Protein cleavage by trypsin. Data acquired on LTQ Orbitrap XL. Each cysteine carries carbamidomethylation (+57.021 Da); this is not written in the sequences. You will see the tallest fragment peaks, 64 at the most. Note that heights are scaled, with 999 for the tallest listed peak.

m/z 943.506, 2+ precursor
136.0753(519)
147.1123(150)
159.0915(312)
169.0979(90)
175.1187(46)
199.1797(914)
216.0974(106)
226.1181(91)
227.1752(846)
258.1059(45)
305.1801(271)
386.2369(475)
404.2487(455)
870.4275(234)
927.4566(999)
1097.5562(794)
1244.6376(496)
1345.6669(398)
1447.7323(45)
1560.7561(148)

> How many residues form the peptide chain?
Peptide length = 18 residues.

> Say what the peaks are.
m/z 147.1123: y1
m/z 305.1801: y3
m/z 404.2487: y4
m/z 870.4275: y8
m/z 927.4566: y9
m/z 1097.5562: y11
m/z 1244.6376: y12
m/z 1345.6669: y13
m/z 1560.7561: y15
m/z 227.1752: b2
m/z 386.2369: y4-H2O
m/z 199.1797: a2
m/z 216.0974: internal NT

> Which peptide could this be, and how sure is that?
1. LIVNTTFGLGGFFDVGTK (almost certain)